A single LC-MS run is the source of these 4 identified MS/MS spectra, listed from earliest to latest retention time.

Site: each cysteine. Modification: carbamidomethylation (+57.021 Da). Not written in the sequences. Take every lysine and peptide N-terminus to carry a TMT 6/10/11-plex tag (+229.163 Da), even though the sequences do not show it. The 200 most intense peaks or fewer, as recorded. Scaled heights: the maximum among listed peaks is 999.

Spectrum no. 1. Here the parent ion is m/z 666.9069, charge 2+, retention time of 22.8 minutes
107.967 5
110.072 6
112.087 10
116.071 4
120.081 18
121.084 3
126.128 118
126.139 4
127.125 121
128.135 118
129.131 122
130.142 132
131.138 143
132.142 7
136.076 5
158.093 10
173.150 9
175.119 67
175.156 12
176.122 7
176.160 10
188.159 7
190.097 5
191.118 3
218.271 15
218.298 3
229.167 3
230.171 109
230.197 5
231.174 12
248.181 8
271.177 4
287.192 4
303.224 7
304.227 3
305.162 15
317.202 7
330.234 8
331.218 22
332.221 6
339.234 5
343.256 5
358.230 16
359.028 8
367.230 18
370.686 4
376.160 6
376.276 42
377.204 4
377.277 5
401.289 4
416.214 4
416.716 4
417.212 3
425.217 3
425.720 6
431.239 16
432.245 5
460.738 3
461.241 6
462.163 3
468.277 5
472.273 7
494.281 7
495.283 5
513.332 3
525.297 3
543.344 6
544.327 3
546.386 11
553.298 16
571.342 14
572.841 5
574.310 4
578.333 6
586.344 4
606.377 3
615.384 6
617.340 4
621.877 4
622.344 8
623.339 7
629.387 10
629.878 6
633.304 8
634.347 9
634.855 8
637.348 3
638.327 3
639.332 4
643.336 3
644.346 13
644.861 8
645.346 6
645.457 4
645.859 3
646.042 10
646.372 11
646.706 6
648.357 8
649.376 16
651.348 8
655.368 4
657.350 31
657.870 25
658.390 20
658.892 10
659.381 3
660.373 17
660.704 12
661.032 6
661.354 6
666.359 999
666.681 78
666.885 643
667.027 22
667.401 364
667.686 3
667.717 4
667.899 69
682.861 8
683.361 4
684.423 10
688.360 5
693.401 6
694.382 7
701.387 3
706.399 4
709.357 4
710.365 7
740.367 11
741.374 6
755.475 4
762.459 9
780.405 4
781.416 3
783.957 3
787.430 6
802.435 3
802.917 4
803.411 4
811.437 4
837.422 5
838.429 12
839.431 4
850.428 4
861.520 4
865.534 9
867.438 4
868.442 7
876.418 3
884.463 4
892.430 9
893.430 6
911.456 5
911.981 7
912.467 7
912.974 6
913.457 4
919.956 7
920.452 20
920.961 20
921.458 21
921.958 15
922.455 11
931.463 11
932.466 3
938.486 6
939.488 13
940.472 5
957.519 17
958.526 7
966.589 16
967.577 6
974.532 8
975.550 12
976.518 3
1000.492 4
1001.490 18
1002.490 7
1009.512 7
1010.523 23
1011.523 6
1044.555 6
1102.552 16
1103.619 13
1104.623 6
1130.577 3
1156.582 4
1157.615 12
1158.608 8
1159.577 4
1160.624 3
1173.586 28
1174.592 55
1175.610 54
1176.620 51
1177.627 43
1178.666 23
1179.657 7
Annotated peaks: 110.072 [immonium H] | 126.128 [reporter ion] | 127.125 [reporter ion] | 128.135 [reporter ion] | 129.131 [reporter ion] | 130.142 [reporter ion] | 131.138 [reporter ion] | 132.142 [reporter ion isotope] | 136.076 [immonium Y] | 230.171 [whole tag] | 231.174 [whole tag isotope] | 339.234 [a1] | 367.230 [b1] | 376.276 [y1] | 377.277 [y1 isotope] | 468.277 [b2] | 525.297 [b3] | 546.386 [y3] | 645.457 [y4] | 658.390 [parent-NH3++] | 658.892 [parent-NH3++ isotope] | 688.360 [b4] | 787.430 [b5] | 865.534 [y6] | 966.589 [y7]
Candidate peptides: {"HTGYVGLK": "fairly high, 90%"}
Protein's organism: Rattus norvegicus
Probably co-isolated: TYQASSAAFR, 2+, precursor 665.85. Ions: 175.119 [y1] | 494.281 [b2] | 622.344 [b3] | 638.327 [y6] | 780.405 [b5] | 837.422 [y8] | 867.438 [b6] | 1000.492 [y9] | 1009.512 [b8] | 1156.582 [b9]

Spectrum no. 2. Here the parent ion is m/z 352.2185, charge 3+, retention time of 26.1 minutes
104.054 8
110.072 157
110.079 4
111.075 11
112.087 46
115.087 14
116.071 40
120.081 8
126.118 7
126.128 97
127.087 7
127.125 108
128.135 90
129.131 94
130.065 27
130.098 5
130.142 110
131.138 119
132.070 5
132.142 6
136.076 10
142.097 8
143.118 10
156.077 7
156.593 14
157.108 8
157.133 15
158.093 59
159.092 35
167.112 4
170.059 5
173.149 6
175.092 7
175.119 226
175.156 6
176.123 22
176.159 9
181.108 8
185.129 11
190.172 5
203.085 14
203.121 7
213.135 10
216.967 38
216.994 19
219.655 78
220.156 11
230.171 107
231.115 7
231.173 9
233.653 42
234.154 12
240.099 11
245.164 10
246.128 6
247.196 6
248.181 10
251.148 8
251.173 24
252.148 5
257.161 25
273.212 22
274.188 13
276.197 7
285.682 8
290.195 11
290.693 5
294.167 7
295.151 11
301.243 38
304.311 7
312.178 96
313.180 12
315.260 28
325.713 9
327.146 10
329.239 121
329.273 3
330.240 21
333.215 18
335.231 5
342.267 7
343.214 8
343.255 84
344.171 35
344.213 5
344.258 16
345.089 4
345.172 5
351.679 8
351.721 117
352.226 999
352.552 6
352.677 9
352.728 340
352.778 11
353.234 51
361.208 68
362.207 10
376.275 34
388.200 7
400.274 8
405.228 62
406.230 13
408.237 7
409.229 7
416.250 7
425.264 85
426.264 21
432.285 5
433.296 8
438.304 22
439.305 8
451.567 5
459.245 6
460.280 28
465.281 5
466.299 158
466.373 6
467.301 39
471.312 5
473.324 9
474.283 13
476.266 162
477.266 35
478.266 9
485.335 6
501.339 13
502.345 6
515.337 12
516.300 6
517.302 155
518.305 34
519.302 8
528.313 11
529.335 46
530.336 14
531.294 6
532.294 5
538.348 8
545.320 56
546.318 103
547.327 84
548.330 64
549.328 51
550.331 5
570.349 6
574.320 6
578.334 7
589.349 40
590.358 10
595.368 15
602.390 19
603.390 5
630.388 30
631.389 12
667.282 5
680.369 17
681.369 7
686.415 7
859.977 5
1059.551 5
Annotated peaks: 104.054 [immonium M] | 110.072 [immonium H] | 111.075 [immonium H isotope] | 112.087 [immonium R-NH3] | 126.118 [reporter ion] | 126.128 [reporter ion] | 127.125 [reporter ion] | 128.135 [reporter ion] | 129.131 [reporter ion] | 130.142 [reporter ion] | 131.138 [reporter ion] | 132.142 [reporter ion isotope] | 156.593 [y2++] | 157.108 [y1-H2O] | 158.093 [y1-NH3] | 175.119 [y1] | 176.123 [y1 isotope] | 213.135 [y3++] | 230.171 [whole tag] | 231.173 [whole tag isotope] | 294.167 [y2-H2O] | 295.151 [y2-NH3] | 312.178 [y2] | 313.180 [y2 isotope] | 333.215 [a1] | 361.208 [b1] | 408.237 [y3-NH3] | 425.264 [y3] | 426.264 [y3 isotope] | 432.285 [a2] | 460.280 [b2] | 517.302 [b3] | 518.305 [b3 isotope] | 538.348 [y4] | 595.368 [y5] | 602.390 [a4] | 603.390 [a4 isotope] | 630.388 [b4] | 631.389 [b4 isotope]
Candidate peptides: {"MVGIIHR": "high, 98%"}
Protein's organism: Rattus norvegicus

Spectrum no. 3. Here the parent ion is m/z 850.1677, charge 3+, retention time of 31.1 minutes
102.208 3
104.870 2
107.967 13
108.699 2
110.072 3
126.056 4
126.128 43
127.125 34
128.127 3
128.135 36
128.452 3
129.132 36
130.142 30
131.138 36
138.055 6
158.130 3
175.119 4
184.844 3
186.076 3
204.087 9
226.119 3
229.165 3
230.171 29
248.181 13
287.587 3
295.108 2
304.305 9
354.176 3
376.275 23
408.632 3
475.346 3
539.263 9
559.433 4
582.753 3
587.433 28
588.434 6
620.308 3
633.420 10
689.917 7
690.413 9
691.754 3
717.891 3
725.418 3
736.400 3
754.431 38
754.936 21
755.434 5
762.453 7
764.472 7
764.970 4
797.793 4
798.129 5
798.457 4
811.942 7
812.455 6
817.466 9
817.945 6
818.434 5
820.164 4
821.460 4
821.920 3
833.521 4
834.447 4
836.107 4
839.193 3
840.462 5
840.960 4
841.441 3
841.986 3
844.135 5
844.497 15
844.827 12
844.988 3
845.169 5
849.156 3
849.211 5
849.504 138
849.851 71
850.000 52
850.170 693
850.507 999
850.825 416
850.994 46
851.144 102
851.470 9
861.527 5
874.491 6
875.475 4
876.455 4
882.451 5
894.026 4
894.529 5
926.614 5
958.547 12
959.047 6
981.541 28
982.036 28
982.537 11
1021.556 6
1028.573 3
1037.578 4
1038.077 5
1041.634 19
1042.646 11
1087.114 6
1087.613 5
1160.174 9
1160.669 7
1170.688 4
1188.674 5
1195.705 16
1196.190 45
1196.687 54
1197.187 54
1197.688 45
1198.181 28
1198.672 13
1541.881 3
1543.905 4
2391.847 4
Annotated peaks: 126.128 [reporter ion] | 127.125 [reporter ion] | 128.127 [reporter ion] | 128.135 [reporter ion] | 129.132 [reporter ion] | 130.142 [reporter ion] | 131.138 [reporter ion] | 230.171 [whole tag] | 376.275 [y1] | 475.346 [y2] | 559.433 [a1] | 587.433 [b1] | 588.434 [b1 isotope] | 633.420 [y4] | 689.917 [y8++] | 690.413 [y8++ isotope] | 754.431 [y9++] | 754.936 [y9++ isotope] | 755.434 [y9++ 2nd isotope] | 762.453 [y5] | 764.472 [b7++] | 764.970 [b7++ isotope] | 811.942 [y10++] | 844.497 [b8++] | 850.170 [parent+++] | 850.507 [parent+++ isotope] | 861.527 [y6] | 876.455 [y11++] | 894.026 [b9++] | 894.529 [b9++ isotope] | 926.614 [b4] | 958.547 [b10++] | 959.047 [b10++ isotope] | 981.541 [y13++] | 982.036 [y13++ isotope] | 982.537 [y13++ 2nd isotope] | 1021.556 [y7] | 1028.573 [b12-H2O++] | 1037.578 [b12++] | 1038.077 [b12++ isotope] | 1041.634 [b5] | 1042.646 [b5 isotope] | 1087.114 [b13++] | 1087.613 [b13++ isotope] | 1170.688 [b6]
Candidate peptides: {"KPLEDEKCVESAVK": "high, 99%"}
Protein's organism: Rattus norvegicus

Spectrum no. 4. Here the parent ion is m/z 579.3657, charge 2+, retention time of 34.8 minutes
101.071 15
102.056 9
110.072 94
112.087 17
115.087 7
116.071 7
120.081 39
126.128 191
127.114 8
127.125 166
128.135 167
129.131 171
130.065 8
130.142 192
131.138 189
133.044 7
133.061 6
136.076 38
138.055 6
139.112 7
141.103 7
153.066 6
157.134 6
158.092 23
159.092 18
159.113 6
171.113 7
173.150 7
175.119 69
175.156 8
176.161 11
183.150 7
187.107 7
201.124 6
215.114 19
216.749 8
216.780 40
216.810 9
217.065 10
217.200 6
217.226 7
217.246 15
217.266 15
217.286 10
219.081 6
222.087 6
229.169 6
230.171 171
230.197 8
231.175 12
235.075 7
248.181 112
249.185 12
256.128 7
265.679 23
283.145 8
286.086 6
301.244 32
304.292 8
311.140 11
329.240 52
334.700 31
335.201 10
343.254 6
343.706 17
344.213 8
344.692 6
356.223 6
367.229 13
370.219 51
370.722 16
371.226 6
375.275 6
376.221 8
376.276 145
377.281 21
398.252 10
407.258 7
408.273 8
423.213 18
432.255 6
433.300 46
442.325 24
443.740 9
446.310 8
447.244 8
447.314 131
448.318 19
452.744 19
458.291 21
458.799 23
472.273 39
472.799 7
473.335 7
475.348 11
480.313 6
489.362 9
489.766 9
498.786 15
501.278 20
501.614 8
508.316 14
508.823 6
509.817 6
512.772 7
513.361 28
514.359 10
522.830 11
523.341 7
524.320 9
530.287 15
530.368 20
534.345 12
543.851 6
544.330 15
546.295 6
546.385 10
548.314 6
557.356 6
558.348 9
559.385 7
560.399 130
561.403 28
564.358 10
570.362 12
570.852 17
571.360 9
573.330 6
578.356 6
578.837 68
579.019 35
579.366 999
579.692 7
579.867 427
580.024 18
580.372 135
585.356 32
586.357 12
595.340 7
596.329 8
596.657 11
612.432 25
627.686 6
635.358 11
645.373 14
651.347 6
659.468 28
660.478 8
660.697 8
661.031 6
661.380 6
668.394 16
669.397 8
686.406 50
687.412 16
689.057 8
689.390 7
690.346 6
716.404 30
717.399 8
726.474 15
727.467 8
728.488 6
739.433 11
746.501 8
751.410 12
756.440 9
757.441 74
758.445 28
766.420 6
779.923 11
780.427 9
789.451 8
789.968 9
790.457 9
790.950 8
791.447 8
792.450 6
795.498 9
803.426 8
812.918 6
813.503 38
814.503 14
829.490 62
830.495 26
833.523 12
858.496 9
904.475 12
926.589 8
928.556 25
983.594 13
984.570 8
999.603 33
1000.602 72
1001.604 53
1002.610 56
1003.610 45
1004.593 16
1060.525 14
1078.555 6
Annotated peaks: 112.087 [immonium R-NH3] | 126.128 [reporter ion] | 127.125 [reporter ion] | 128.135 [reporter ion] | 129.131 [reporter ion] | 130.142 [reporter ion] | 131.138 [reporter ion] | 158.092 [y1-NH3] | 175.119 [y1] | 215.114 [y2-NH3] | 230.171 [whole tag] | 231.175 [whole tag isotope] | 301.244 [a1] | 329.240 [b1] | 432.255 [y4] | 442.325 [b2] | 513.361 [b3] | 514.359 [b3 isotope] | 546.295 [y5] | 570.362 [parent-H2O++] | 570.852 [parent-NH3++] | 579.366 [parent++] | 579.867 [parent++ isotope] | 580.372 [parent++ 2nd isotope] | 612.432 [b4] | 645.373 [y6] | 716.404 [y7] | 726.474 [b5] | 795.498 [b6-H2O] | 813.503 [b6] | 814.503 [b6 isotope] | 829.490 [y8] | 830.495 [y8 isotope] | 926.589 [b7] | 983.594 [b8]
Candidate peptides: {"VLAVNSIGR": "high, 99%"}

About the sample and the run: Species: Rattus norvegicus. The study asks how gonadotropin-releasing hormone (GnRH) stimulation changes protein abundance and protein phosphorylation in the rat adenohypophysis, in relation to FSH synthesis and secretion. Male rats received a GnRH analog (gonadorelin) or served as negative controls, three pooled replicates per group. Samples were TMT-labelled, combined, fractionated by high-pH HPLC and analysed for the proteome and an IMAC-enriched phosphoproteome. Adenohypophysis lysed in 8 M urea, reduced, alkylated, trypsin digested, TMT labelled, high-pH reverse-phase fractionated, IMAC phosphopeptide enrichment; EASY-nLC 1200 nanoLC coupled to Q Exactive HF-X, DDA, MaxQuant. Experimental condition: material: adenohypophysis; multiplexed conditions: negative control and GnRH (gonadorelin) treated. Cleavage enzyme: trypsin. Fragmentation method: HCD.